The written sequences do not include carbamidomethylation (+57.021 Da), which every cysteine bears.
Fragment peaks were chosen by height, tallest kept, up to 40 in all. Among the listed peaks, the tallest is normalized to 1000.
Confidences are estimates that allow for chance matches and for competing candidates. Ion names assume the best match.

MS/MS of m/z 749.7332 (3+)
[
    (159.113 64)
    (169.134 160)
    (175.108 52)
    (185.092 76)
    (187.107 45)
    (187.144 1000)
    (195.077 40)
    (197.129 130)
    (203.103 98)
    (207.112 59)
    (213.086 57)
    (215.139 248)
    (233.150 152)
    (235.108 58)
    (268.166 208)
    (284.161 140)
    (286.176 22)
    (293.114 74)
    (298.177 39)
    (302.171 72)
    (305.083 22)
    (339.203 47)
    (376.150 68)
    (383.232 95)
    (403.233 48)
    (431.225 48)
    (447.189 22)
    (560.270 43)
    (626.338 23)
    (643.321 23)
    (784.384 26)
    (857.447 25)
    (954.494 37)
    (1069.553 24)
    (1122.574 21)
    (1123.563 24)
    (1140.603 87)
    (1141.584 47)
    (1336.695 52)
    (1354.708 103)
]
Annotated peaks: 233.150 = y2 | 215.139 = b2 | 302.171 = b3 | 1354.708 = b13 | 197.129 = b2-H2O | 284.161 = b3-H2O | 383.232 = b4-H2O | 1336.695 = b13-H2O | 187.144 = a2 | 159.113 = SV-CO internal | 175.108 = TT-CO internal | 185.092 = TT-H2O internal | 187.107 = SV internal | 203.103 = TT internal | 207.112 = AY-CO internal | 235.108 = AY internal | 268.166 = VAP internal | 286.176 = SVV internal | 293.114 = YE internal | 339.203 = APVA internal | 560.270 = PVAYE internal
Leading candidate: TISVVDNKPETVAPVAYETTI
Probability correct: 60%
Neutral mass: 2246.178 Da

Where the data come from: Species: Sordaria macrospora. The sample: genotype: wild type; medium: SWG medium. The protein sample was treated with trypsin for digestion. Recorded with HCD fragmentation (instrument: Q Exactive HF).